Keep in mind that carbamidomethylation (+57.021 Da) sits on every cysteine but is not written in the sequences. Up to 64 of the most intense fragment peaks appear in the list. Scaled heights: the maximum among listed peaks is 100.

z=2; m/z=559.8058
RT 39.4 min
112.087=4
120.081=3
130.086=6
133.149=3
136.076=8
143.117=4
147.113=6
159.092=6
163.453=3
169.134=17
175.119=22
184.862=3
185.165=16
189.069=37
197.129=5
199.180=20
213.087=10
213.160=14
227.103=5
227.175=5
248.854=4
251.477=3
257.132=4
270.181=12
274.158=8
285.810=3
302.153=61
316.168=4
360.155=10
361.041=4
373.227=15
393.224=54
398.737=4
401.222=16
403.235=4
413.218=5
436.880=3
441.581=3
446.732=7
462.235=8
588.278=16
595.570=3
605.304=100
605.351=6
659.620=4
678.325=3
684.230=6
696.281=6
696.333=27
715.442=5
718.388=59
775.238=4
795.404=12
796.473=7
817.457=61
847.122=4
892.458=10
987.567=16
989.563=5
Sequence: MGIVIPDFAR
ID confidence: near certain
Precursor mass error: +1.5 ppm; Intensity explained: 68%; Bonds covered: 7 of 9; Termini: one end was not made by the enzyme
Labelled peaks:
112.087=4 imm R-NH3
120.081=3 imm F
130.086=6 unknown
133.149=3 unknown
136.076=8 unknown
143.117=4 unknown
147.113=6 unknown
159.092=6 unknown
163.453=3 unknown
169.134=17 unknown
175.119=22 y1
184.862=3 unknown
185.165=16 internal-IV-CO
189.069=37 b2
197.129=5 unknown
199.180=20 unknown
213.087=10 internal-PD
213.160=14 internal-IV
227.103=5 unknown
227.175=5 unknown
248.854=4 unknown
251.477=3 unknown
257.132=4 unknown
270.181=12 internal-GIV
274.158=8 a3
285.810=3 unknown
302.153=61 b3
316.168=4 unknown
360.155=10 internal-PDF
361.041=4 unknown
373.227=15 a4
393.224=54 y3
398.737=4 unknown
401.222=16 b4
403.235=4 unknown
413.218=5 unknown
436.880=3 unknown
441.581=3 unknown
446.732=7 unknown
462.235=8 unknown
588.278=16 y5-NH3
595.570=3 unknown
605.304=100 y5
605.351=6 unknown
659.620=4 unknown
678.325=3 unknown
684.230=6 unknown
696.281=6 unknown
696.333=27 unknown
715.442=5 unknown
718.388=59 y6
775.238=4 unknown
795.404=12 unknown
796.473=7 unknown
817.457=61 y7
847.122=4 unknown
892.458=10 unknown
987.567=16 y9
989.563=5 unknown

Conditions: The digesting enzyme was trypsin. Instrument: Q Exactive.